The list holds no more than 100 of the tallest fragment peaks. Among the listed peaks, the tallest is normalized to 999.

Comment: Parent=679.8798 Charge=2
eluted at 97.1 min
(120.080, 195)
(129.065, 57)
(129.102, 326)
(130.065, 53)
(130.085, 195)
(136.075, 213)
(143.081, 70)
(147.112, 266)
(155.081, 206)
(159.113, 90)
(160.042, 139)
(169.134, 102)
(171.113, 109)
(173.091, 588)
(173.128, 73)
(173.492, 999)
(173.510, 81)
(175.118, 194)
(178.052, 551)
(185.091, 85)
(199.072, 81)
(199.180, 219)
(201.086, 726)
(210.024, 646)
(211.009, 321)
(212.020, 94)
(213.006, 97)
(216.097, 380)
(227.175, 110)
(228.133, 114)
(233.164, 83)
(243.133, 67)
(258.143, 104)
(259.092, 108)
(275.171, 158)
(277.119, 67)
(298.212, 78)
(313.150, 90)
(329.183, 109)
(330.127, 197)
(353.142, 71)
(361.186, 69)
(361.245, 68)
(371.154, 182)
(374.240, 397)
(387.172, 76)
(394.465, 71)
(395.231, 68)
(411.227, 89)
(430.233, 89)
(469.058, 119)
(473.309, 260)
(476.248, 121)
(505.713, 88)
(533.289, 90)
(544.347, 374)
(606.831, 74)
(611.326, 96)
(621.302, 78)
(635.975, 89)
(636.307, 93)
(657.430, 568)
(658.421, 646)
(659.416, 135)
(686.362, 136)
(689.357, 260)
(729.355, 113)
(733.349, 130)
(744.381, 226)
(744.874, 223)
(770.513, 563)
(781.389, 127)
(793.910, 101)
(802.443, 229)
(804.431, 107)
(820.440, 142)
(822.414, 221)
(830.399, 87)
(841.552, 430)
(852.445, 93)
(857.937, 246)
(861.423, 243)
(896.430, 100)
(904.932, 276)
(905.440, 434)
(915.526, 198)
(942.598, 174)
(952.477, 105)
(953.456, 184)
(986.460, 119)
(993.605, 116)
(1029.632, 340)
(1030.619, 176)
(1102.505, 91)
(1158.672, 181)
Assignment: AEESTAIIAVVQK
Posterior probability: 99%
Formula: C59H103N15O21; Mass error: -0.2 ppm; Share of listed intensity explained: 32%; Protein: Rho GTPase-activating protein 6 (Arhgap6, O54834); Residues: 583-595; Neutral mass: 1357.745 Da; Order taken from the database: A1-E2
Peaks accounted for: 147.112 [y1], 275.171 [y2], 374.240 [y3], 473.309 [y4], 544.347 [y5], 657.430 [y6], 770.513 [y7], 841.552 [y8], 942.598 [y9], 1029.632 [y10], 1158.672 [y11], 201.086 [b2], 330.127 [b3], 129.102 [y1-H2O], 130.085 [y1-NH3], 258.143 [y2-NH3], 173.091 [a2], 298.212 [int. AII]

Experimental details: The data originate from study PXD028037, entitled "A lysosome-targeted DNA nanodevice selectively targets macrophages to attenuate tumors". The sample analysed here came from Mus musculus. The study asks why tumor-associated macrophages cross-present antigens poorly, linking this to hyperactive lysosomal cysteine protease activity, and tests a lysosome-targeted DNA nanodevice (E64-DNA) that inhibits these proteases in mouse tumor models. Proteomics compared whole-cell lysates of M1 and M2 bone marrow-derived macrophages and sorted M1-like and M2-like tumor-associated macrophages. Protease used: trypsin. Fragmentation: HCD; instrument: Orbitrap Fusion Lumos.